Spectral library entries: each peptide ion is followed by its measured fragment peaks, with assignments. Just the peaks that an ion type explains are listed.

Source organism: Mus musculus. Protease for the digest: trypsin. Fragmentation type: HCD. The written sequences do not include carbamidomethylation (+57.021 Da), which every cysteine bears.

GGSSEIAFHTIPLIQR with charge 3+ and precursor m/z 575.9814
102.06 2 Imm-E
110.07 29 Imm-H
115.05 7 b2
120.08 14 Imm-F
147.08 2 int. SS-CO
157.06 8 int. SS-H2O
157.13 18 int. IA-CO
174.09 5 a3
175.07 2 int. SS
175.12 14 y1
183.15 7 int. IP-CO
184.07 6 b3-H2O
185.13 2 int. IA
189.09 2 int. SE-CO
197.13 2 int. TI-H2O
199.07 4 int. SE-H2O
202.08 7 b3
211.14 5 int. IP
215.14 7 int. TI
217.08 8 int. SE
239.11 6 int. HT
243.13 2 int. EI
257.14 2 int. FH-CO
271.10 8 b4-H2O
285.13 7 int. FH
286.10 5 int. SSE-H2O
286.15 2 y2-NH3
303.18 5 y2
304.11 3 int. SSE
313.70 8 y5^2+
314.17 2 int. EIA
330.16 3 int. SEI
356.17 6 int. AFH
400.14 2 b5-H2O
416.26 9 y3
457.22 5 int. AFHT
480.29 10 y8-H2O^2+
489.30 10 y8^2+
529.34 10 y4
553.83 3 y9-H2O^2+
554.33 3 y9-H2O^2+ isotope
570.30 5 precursor-NH3^3+
589.34 5 y10-H2O^2+
598.35 3 y10^2+
609.37 7 y5-NH3
626.40 100 y5
645.88 2 y11-H2O^2+
646.39 2 y11-H2O^2+ isotope
654.89 5 y11^2+
719.41 5 y12^2+
739.48 18 y6
762.93 3 y13^2+
840.53 38 y7
969.44 3 b10-H2O
977.59 13 y8
987.45 2 b10
1124.65 5 y9
1195.69 4 y10
Confidence in the match: 99%

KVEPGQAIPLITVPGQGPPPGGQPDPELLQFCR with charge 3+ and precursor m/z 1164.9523
120.08 6 Imm-F
127.09 5 int. PG-CO
155.08 10 int. PG
175.12 15 y1
211.14 10 b2-NH3
247.14 13 b5-H2O^2+
283.14 17 int. PGQ
324.23 11 int. IPL
335.15 5 y2
340.16 17 int. PGQG
354.18 13 int. PGQA
357.21 3 b3
425.28 5 int. PLIT
437.22 6 int. PGQGP
467.26 16 int. PGQAI
482.22 6 y3
534.27 4 int. PGQGPP
610.28 15 y4
615.37 3 b12-H2O^2+
639.35 4 b6
710.38 11 b7
723.36 15 y5
795.47 5 a8
805.46 5 b8-H2O
823.47 61 b8
836.45 10 y6
855.92 15 y15^2+
856.42 22 y15^2+ isotope
904.44 31 y16^2+
965.49 5 y7
1033.61 10 b10
1062.54 100 y8
1065.51 5 y20-NH3^2+
1074.02 15 y20^2+
1146.69 14 b11
1229.73 5 b12-H2O
1230.73 6 b12-H2O isotope
1247.73 5 b12
1274.62 47 y10
1328.79 4 b13-H2O
1346.80 33 b13
1613.77 19 y14
1685.97 4 b17
1710.82 6 y15
1807.88 6 y16
2147.02 4 y20
Confidence in the match: 99%

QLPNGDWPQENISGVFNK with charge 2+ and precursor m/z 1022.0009
101.07 3 a1
120.08 6 Imm-F
129.10 16 y1-H2O
147.11 11 y1
159.09 5 Imm-W
212.10 18 int. PN
214.16 30 a2
224.14 4 b2-H2O
226.12 10 int. PQ
242.15 5 b2
244.13 12 y2-NH3
261.16 15 y2
269.12 6 int. PNG
287.10 4 int. NGD
384.15 67 int. PNGD
408.22 25 y3
469.21 6 int. PQEN
564.31 17 y5
570.23 21 int. PNGDW
582.29 12 int. PQENI
607.28 6 b6-H2O
651.35 27 y6
764.43 5 y7
878.47 10 y8
892.92 5 y16-NH3^2+
901.43 15 y16^2+
1007.51 13 y9
1215.61 9 y11-NH3
1232.63 100 y11
1418.72 22 y12
1801.86 13 y16
Confidence in the match: 99%